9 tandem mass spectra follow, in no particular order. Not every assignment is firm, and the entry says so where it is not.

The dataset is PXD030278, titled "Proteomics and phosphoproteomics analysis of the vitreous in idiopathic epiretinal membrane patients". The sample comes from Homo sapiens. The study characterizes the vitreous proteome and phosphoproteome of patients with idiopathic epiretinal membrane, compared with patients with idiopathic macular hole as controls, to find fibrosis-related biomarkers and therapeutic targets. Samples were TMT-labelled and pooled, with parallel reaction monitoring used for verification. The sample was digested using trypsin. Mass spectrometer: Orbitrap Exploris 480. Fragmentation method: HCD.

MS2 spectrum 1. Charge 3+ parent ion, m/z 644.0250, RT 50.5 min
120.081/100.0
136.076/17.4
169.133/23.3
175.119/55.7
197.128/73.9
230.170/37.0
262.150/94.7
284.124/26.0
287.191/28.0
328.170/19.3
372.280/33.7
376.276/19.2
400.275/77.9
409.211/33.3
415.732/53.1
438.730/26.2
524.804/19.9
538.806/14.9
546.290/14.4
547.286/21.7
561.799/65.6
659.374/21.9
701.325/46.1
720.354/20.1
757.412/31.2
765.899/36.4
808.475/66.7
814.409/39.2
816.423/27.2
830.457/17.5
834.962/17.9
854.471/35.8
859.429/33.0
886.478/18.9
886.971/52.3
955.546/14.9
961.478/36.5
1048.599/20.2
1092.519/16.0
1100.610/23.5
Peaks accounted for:
- y1 +R, 175.12
- y2 +S, 262.15
- y5 +GVE, 547.29
- y7 +PI, 757.41
- y8 +P, 854.47
- y10 +FV, 1100.61
- y14 2+, 765.90
- b1 +[+229.1629]-G, 287.19
- b2 +L, 400.28
- b6, 830.46
- a2, 372.28
- Imm-F, 120.08
- cleaved tag, 230.17
Top candidate: [+229.1629]-GLPPVDFVPPIGVESR plus a sodium ion in place of a proton (+21.982 Da), site not determined - 90%

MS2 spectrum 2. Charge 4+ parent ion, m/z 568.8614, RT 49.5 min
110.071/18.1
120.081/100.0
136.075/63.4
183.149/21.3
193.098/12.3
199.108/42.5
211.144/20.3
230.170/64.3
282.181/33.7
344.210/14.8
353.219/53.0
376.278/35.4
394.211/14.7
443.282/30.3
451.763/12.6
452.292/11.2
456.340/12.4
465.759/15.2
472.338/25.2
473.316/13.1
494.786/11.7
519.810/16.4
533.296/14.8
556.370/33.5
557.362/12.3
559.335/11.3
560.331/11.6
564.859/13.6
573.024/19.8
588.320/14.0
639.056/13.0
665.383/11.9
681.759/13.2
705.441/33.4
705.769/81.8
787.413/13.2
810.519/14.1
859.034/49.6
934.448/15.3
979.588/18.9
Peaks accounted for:
- y1 +K[+229.1629], 376.28
- y4 2+ +PIK[+229.1629], 472.34
- y10 2+, 810.52
- y11 2+ +P, 859.03
- y11 3+, 573.02
- b1 +[+229.1629]-N, 344.21
- b2 +V, 443.28
- b3 +I, 556.37
- int. IPA, 282.18
- cleaved tag, 230.17
Top candidate: [+229.1629]-NVIPALELVEPIK[+229.1629]K[+229.1629] with a sodium ion in place of a proton (+21.982 Da) (unlocalised) - 40%

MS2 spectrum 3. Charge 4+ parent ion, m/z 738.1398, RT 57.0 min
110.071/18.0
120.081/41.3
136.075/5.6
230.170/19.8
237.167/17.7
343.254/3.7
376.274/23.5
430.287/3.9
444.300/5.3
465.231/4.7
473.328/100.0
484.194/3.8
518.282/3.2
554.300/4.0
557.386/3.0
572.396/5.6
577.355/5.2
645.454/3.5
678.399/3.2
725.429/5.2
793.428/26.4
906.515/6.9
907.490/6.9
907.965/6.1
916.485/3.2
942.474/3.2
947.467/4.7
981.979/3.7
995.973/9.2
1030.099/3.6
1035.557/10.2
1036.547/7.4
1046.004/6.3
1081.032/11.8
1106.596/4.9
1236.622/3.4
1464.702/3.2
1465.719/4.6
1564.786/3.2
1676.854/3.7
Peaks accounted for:
- y1 +K[+229.1629], 376.27
- y2 +P, 473.33
- y2 2+, 237.17
- y3 +V, 572.40
- b2 +[+229.1629]-SL, 430.29
- b3 +F, 577.36
- b4 +T, 678.40
- b5 +D, 793.43
- b6 +L, 906.52
- b7 +E, 1035.56
- b8 +A, 1106.60
- b11 +END, 1464.70
- b13 +VL, 1676.85
- int. H[+15.9949]C[+57.0215]VA, 484.19
- Imm-H, 110.07
- Imm-F, 120.08
- cleaved tag, 230.17
Top candidate: [+229.1629]-SLFTDLEAENDVLH[+15.9949]C[+57.0215]VAFAVPK[+229.1629] - 70%

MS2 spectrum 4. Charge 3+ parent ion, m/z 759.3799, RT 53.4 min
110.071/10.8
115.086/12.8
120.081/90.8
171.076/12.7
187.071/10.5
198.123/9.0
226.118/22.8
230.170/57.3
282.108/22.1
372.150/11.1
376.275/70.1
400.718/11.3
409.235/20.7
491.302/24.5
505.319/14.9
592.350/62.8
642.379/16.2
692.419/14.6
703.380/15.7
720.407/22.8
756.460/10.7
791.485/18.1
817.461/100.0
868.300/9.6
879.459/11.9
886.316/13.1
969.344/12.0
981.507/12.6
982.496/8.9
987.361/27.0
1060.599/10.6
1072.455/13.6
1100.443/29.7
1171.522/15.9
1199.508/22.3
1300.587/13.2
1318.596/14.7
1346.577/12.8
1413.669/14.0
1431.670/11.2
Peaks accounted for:
- y9, 1100.44
- y10 +V, 1199.51
- y11 +F, 1346.58
- b7, 817.46
- Imm-F, 120.08
- cleaved tag, 230.17
Top candidate: [+229.1629]-VGTSVGSLFVEDPDEPQ[+0.9840]NR - 25%; [+229.1629]-VGTSVGSLFVEDPDEPQN[+0.9840]R - 20%

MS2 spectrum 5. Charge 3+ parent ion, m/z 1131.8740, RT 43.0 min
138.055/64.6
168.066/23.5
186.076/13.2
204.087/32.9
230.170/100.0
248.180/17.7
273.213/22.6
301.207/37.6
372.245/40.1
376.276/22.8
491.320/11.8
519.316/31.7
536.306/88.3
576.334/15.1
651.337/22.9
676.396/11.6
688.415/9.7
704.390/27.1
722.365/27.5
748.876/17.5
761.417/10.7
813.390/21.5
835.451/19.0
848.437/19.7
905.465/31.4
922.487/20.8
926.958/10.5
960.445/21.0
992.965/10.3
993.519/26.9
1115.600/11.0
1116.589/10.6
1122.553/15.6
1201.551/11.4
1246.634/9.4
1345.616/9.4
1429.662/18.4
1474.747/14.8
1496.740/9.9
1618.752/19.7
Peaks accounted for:
- y1 +K[+229.1629], 376.28
- y2 +C[+57.0215], 536.31
- y3 +D, 651.34
- y4 +A, 722.37
- y5 +L, 835.45
- y6 +S, 922.49
- y7 +A, 993.52
- y8 +E, 1122.55
- y23 2+, 1345.62
- b1 +[+229.1629]-A, 301.21
- b2 +A, 372.25
- b3 +F, 519.32
- b4 +G, 576.33
- b5 +Q, 704.39
- b6 +G, 761.42
- b7 +S, 848.44
- b8 +G, 905.47
- b10 +PI, 1115.60
- b11 +M, 1246.63
- b13 +LD[+21.9819], 1496.74
- y25-NH3 2+, 1429.66
- a1, 273.21
- a3, 491.32
- a5, 676.40
- cleaved tag, 230.17
Top candidate: [+229.1629]-AAFGQGSGPIMLDEVQC[+57.0215]TGTEASLADC[+57.0215]K[+229.1629] with a sodium ion in place of a proton (+21.982 Da) (unlocalised) - 90%

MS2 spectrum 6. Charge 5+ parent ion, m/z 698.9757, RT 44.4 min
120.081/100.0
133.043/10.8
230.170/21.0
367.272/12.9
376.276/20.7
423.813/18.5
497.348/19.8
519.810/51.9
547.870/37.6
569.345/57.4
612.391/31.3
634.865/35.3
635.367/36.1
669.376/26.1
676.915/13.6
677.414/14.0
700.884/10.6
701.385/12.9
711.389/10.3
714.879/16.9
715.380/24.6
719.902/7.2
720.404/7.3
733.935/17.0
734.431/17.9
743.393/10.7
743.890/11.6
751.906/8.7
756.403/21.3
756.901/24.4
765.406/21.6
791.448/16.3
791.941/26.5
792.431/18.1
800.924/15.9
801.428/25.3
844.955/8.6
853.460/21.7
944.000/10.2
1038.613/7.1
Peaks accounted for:
- y1 +K[+229.1629], 376.28
- y2 2+ +K[+229.1629], 367.27
- y3 2+ +I, 423.81
- y5 2+ +C[+57.0215]M, 569.35
- b6-H2O, 853.46
- Imm-F, 120.08
- Imm-C(cam), 133.04
- cleaved tag, 230.17
Top candidate: [+229.1629]-GFGRHSHDEISILSPLSQ[+0.9840]C[+57.0215]C[+57.0215]MIK[+229.1629]K[+229.1629] via the M+2 peak - 25%; [+229.1629]-GFGRHSHDEISILSPLSQC[+57.0215]C[+57.0215]MIK[+229.1629]K[+229.1629] via the M+3 peak - 10%

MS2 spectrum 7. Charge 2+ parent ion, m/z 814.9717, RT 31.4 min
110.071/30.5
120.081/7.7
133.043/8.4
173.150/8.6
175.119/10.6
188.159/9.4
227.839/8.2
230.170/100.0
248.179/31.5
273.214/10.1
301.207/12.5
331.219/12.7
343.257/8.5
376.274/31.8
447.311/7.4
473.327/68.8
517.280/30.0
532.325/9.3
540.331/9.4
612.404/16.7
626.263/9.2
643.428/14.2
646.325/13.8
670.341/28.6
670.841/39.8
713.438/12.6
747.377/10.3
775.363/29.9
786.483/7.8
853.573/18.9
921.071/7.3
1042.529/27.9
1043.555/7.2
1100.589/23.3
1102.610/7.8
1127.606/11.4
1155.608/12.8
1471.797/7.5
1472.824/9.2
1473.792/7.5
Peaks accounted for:
- y1 +K[+229.1629], 376.27
- y2 +P, 473.33
- y4 +GL, 643.43
- y6 +PL, 853.57
- b1 +[+229.1629]-A, 301.21
- b3 +TD, 517.28
- b4 +E, 646.33
- b5 +E, 775.36
- b8 +PLG, 1042.53
- b9 +L, 1155.61
- a1, 273.21
- a9, 1127.61
- cleaved tag, 230.17
Top candidate: [+229.1629]-ATDEEPLGLPK[+229.1629] via the M+1 peak - 99%

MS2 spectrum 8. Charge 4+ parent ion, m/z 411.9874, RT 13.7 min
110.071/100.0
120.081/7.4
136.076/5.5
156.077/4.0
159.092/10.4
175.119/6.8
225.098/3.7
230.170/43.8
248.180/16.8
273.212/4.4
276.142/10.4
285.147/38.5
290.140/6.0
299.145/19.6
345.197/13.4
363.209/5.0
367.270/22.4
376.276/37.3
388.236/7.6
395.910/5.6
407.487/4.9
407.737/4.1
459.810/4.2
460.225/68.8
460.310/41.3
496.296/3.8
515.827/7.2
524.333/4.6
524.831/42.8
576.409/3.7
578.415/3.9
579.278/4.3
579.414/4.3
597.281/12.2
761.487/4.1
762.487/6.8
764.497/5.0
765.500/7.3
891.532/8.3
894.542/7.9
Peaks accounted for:
- y1 +K[+229.1629], 376.28
- y2 2+ +K[+229.1629], 367.27
- y3 2+ +W, 460.31
- y4 2+ +E, 524.83
- y5 3+ +H, 395.91
- b1 +[+229.1629]-D, 345.20
- b2 +N[+0.9840], 460.23
- b3 +H, 597.28
- b3 2+, 299.15
- y4-H2O 2+, 515.83
- b3-H2O, 579.28
- b3-H2O 2+, 290.14
- prec-H2O 4+, 407.49
- Imm-H, 110.07
- Imm-W, 159.09
- cleaved tag, 230.17
- prec-H2O 4+ M+1, 407.74
Top candidate: [+229.1629]-DN[+0.9840]HEWK[+229.1629]K[+229.1629] - 99%
Precursor mass error: -2.1 ppm

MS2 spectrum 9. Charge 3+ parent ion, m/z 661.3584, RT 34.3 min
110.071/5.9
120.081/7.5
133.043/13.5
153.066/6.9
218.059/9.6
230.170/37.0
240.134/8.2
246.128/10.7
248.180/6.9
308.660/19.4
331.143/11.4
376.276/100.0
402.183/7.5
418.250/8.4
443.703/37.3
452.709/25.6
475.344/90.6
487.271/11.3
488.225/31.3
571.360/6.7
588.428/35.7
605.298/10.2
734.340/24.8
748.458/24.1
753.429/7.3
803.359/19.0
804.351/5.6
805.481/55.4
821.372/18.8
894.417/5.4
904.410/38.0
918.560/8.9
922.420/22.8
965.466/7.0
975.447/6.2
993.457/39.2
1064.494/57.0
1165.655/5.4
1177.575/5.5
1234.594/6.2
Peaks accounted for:
- y1 +K[+229.1629], 376.28
- y2 +V, 475.34
- y3 +I, 588.43
- y4 +C[+57.0215], 748.46
- Imm-C(cam), 133.04
- cleaved tag, 230.17
Top candidate: DNVK[+229.1629]GSSSETC[+57.0215]IVK[+229.1629] - 85%
Precursor mass error: -1.1 ppm